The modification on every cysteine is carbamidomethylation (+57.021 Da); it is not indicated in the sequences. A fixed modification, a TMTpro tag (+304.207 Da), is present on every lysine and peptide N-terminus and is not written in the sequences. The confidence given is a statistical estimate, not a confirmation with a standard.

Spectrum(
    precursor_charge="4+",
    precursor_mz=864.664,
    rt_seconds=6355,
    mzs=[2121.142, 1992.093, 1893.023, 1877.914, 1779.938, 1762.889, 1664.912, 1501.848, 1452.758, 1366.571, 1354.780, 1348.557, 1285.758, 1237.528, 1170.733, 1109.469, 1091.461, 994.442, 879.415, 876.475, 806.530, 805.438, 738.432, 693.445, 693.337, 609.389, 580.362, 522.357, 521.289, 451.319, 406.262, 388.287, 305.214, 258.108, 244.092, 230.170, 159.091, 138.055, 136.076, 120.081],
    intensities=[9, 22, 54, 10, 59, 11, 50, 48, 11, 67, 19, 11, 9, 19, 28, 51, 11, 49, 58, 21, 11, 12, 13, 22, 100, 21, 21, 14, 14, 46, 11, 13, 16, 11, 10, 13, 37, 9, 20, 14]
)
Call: TDGDWDDQEVLDYFS[+79.9663]DKESAK
Reliability: 0.99
Modifications: phosphorylation on S15
Molecular formula: C130[13C]21H227N28[15N]6O55P
Theoretical neutral mass: 3454.6275 Da
Intensity explained: 88%
Bond coverage: 17 of 20
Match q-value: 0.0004
Order not fixed by the main ion series: G3-D4, V10-L11, Y13-F14
Peak labels:
- b4, 693.337
- b9, 1366.571
- y10-H3PO4, 1779.938
- b5, 879.415
- y11-H3PO4, 1893.023
- b7, 1109.469
- y9-H3PO4, 1664.912
- b6, 994.442
- y8-H3PO4, 1501.848
- y1, 451.319
- imm W, 159.091
- y5, 1170.733
- y12-H3PO4, 1992.093
- y3, 609.389
- imm Y, 136.076
- y7-H3PO4, 1354.780
- b8, 1237.528
- intact tag, 305.214
- b2, 521.289
- y2, 522.357
- imm F, 120.081
- y4, 738.432
- b9-H2O, 1348.557
- y9, 1762.889
- int QE, 258.108
- b1, 406.262
- b7-H2O, 1091.461
- y7, 1452.758
- int DQ, 244.092
- y10, 1877.914
- y13-H3PO4, 2121.142
- y6, 1285.758

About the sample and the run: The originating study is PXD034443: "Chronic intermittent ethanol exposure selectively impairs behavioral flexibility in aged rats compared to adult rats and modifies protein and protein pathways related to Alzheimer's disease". This sample is of Rattus norvegicus origin. Hippocampus homogenized in 8 M urea/HEPES by sonication, reduced with TCEP, alkylated with iodoacetamide, trypsin digested; TMTpro labelled, fractionated, phosphopeptides enriched for phospho runs; analysed on Q Exactive HF. Sample details: material: hippocampus; time: aged (70 weeks old at start); extract: phosphopeptide enrichment; tmt mix: ethanol gavage and water gavage rats; fraction: 4. Cleaved with trypsin. Instrument of acquisition: Q Exactive HF.